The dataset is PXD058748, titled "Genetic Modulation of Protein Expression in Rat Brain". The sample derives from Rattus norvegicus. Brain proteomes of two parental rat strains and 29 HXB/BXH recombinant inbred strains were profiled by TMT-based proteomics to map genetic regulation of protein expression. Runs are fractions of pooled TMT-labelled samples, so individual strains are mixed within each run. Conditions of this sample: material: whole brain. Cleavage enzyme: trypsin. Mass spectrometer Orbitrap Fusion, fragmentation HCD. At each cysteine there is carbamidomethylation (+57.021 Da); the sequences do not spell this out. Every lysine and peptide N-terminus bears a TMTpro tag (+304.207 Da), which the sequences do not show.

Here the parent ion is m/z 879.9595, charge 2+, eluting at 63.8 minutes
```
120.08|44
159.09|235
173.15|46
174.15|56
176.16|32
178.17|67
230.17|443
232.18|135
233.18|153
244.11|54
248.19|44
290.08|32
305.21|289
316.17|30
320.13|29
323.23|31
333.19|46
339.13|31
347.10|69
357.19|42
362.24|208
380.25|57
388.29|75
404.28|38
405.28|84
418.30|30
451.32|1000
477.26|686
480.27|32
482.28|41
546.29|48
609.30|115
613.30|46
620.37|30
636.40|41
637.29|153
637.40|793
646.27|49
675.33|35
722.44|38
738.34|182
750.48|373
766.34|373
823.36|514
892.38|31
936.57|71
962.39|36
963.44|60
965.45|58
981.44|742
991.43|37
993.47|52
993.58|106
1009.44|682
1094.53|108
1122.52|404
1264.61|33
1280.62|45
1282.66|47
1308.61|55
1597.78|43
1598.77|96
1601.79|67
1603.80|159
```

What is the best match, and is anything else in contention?
GDCEGWLWK
Confidence: 0.99

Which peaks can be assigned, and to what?
imm(W): 159.09
internal-GW: 244.11
internal-CE: 290.08
tag ion: 305.21
internal-CEG: 347.10
internal-GWL: 357.19
b1: 362.24
y1: 451.32
b2: 477.26
a3: 609.30
y2-NH3: 620.37
b3: 637.29
y2: 637.40
a4: 738.34
y3: 750.48
b4: 766.34
b5: 823.36
y4: 936.57
a6: 981.44
b6-H2O: 991.43
y5: 993.58
b6: 1009.44
a7: 1094.53
b7: 1122.52
y7: 1282.66
b8: 1308.61

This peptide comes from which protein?
Connector enhancer of kinase suppressor of ras 2 (Cnksr2, Q9Z1T4), residues 571 to 579.

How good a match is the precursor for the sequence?
The theoretical m/z is 879.9601, which gives an error of -0.7 ppm.